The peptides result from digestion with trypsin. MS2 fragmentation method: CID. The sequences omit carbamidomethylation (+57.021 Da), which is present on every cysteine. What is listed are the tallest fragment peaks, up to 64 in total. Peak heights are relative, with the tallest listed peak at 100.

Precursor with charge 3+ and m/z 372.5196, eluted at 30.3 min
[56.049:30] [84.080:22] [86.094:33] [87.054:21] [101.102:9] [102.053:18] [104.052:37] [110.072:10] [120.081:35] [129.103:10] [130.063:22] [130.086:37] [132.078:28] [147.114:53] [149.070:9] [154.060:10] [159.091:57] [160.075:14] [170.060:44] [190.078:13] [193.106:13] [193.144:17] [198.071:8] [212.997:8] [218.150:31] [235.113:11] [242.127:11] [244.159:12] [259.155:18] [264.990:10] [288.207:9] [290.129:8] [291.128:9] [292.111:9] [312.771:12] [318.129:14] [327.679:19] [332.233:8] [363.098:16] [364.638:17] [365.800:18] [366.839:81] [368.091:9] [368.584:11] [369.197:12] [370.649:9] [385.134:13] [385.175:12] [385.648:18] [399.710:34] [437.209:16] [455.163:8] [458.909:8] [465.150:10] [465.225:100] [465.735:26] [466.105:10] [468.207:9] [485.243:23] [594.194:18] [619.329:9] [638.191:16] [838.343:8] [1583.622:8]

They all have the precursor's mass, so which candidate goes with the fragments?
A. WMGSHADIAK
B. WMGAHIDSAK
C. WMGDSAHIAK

A
Matched fragment ions of the b and y series: 7 for A, 5 for B and 5 for C.

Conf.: 0.90
Peak annotations: imm K-NH3 = 84.080, imm L/I = 86.094, imm M = 104.052, imm H = 110.072, y1-H2O = 129.103, y1-NH3 = 130.086, y1 = 147.114, imm W = 159.091, y2 = 218.150, y5^2+ = 259.155, a2 = 290.129, b2 = 318.129, y6^2+ = 327.679, prec-NH3^3+ = 366.839, y8^2+ = 399.710, y9^2+ = 465.225